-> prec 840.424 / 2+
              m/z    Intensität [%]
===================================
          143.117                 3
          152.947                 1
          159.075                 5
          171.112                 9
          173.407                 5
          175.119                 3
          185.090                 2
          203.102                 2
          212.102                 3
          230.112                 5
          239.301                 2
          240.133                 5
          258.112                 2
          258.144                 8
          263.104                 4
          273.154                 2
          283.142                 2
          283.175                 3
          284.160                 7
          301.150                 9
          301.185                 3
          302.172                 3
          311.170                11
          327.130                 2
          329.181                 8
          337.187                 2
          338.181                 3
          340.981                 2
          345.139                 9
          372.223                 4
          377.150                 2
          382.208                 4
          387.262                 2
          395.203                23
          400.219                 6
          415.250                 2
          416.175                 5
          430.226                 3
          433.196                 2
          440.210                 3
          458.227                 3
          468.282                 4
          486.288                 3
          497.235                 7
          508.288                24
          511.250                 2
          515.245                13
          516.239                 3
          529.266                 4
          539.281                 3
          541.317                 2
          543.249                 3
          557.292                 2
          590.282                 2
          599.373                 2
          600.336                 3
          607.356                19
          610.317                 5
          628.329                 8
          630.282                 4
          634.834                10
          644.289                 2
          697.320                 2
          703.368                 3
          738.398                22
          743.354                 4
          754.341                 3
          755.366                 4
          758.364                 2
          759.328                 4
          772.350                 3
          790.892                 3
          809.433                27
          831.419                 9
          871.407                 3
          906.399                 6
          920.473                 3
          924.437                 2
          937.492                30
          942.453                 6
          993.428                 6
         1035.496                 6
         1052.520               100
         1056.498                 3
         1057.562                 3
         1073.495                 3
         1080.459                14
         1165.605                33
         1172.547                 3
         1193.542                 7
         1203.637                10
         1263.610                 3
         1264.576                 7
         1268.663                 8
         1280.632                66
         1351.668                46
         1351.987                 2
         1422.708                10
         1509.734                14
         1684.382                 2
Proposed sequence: VASAADIDQAMVLGYR
Reliability: 99%
PTMs: none; Monoisotopic mass: 1678.8349 Da; Cleavages seen: 15 of 15; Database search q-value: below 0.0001; Protein match: 3-hydroxybutyryl-CoA dehydrogenase (fadB23, A0A0D8FX34); Location: 194-209; Organism: Ferrimicrobium acidiphilum; Residues the ladder does not order: none
Labelled peaks:
ion	m/z
a2	143.117
internal-AS	159.075
b2	171.112
y1	175.119
internal-ASA-H2O	212.102
internal-ASA	230.112
b3-H2O	240.133
b3	258.144
internal-ASAA	301.150
a4	301.185
b4-H2O	311.170
b4	329.181
y2	338.181
internal-SAAD	345.139
a5	372.223
b5-H2O	382.208
y3	395.203
b5	400.219
b6-H2O	497.235
y4	508.288
b6	515.245
a7	600.336
y5	607.356
b7-H2O	610.317
b7	628.329
y6	738.398
b8	743.354
y14²⁺	755.366
y15²⁺	790.892
y7	809.433
prec-H2O²⁺	831.419
b9	871.407
y8-NH3	920.473
b10-H2O	924.437
y8	937.492
b10	942.453
y9-NH3	1035.496
y9	1052.520
b11	1073.495
y10	1165.605
b12	1172.547
y11-NH3	1263.610
y11	1280.632
y12	1351.668
y13	1422.708
y14	1509.734

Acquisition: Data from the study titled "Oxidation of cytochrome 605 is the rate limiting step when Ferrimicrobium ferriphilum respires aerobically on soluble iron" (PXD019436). organism=Ferrimicrobium acidiphilum DSM 19497. Sample conditions: strain: DSM 19497; material: cells. Digested with trypsin. How were the spectra acquired? On Orbitrap Fusion, using HCD.